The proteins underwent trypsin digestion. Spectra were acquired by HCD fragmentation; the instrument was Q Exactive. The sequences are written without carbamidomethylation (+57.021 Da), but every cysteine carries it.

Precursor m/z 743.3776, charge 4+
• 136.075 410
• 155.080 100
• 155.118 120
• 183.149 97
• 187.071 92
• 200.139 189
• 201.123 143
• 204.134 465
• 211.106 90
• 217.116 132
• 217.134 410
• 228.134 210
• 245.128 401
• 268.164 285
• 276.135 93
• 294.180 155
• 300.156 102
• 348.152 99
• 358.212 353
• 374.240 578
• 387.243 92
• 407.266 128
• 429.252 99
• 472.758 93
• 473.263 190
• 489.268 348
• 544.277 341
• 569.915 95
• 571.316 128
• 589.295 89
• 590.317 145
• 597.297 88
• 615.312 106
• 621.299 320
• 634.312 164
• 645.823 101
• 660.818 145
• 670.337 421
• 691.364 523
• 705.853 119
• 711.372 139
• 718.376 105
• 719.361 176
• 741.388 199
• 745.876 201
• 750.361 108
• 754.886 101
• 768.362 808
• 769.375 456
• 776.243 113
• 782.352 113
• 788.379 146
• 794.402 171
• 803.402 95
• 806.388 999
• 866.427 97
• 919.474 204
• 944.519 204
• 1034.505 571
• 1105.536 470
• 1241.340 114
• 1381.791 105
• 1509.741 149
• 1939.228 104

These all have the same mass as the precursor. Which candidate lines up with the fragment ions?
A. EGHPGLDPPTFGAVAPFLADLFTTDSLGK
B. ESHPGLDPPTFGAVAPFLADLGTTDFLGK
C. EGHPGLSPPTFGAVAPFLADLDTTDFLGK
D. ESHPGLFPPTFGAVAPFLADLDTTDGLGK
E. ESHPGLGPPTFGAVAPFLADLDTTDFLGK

Answer: D (ESHPGLFPPTFGAVAPFLADLDTTDGLGK). b and y ions with a match: 2 for A, 2 for B, 3 for C, 15 for D and 3 for E.

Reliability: confident, 99%
Assignments: 806.388 (y8); 768.362 (b7); 374.240 (y4); 1034.505 (y10); 691.364 (y7); 1105.536 (y11); 204.134 (y2); 217.134 (int(FP-28)); 245.128 (int(FP)); 358.212 (int(LFP)); 489.268 (y5); 544.277 (int(PFLAD)); 621.299 (b6); 268.164 (int(PGL)); 228.134 (int(GAV)); 919.474 (y9); 745.876 (b15-18^2); 719.361 (b14^2); 794.402 (b16-18^2); 634.312 (b12^2); 788.379 (y8-18); 660.818 (b13-18^2); 590.317 (y6); 750.361 (b7-18); 300.156 (int(LAD)); 754.886 (b15^2); 155.080 (int(PG)); 429.252 (int(APFL)); 803.402 (b16^2); 276.135 (int(FGA)); 187.071 (int(AD))